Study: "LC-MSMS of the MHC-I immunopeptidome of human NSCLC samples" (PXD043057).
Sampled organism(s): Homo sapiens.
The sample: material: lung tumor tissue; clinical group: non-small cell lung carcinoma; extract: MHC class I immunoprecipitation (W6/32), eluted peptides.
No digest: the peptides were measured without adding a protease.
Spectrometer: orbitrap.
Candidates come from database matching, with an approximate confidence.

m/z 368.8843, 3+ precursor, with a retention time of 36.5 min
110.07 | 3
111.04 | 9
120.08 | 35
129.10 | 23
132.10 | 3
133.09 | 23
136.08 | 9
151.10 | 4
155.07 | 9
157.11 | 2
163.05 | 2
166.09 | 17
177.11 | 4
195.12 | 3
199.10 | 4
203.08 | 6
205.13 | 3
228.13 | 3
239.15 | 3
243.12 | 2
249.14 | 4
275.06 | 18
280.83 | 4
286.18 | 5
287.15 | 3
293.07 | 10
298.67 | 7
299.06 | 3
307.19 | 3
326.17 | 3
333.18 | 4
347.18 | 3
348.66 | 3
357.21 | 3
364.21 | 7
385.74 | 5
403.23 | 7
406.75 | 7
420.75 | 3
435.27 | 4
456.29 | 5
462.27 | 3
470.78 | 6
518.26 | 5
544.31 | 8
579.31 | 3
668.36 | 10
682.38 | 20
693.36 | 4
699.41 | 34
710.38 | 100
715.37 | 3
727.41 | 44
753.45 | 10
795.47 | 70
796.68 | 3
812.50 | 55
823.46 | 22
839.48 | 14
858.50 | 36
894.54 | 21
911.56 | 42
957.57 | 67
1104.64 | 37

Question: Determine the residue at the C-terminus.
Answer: That is phenylalanine (F).

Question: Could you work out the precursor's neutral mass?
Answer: Neutral mass: 1103.631 Da; formula: (m/z − 1.00728) × 3.

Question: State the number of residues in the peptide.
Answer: A total of 9 residues.

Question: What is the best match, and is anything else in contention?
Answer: RRGSRNLVF, high, 99%

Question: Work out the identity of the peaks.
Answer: imm(F) 120.08, b2++ 157.11, y1 166.09, b5-NH3++ 298.67, b5++ 307.19, b6++ 364.21, b7++ 420.75, a6 699.41, b6-NH3 710.38, b6 727.41, b7-NH3 823.46, prec 1104.64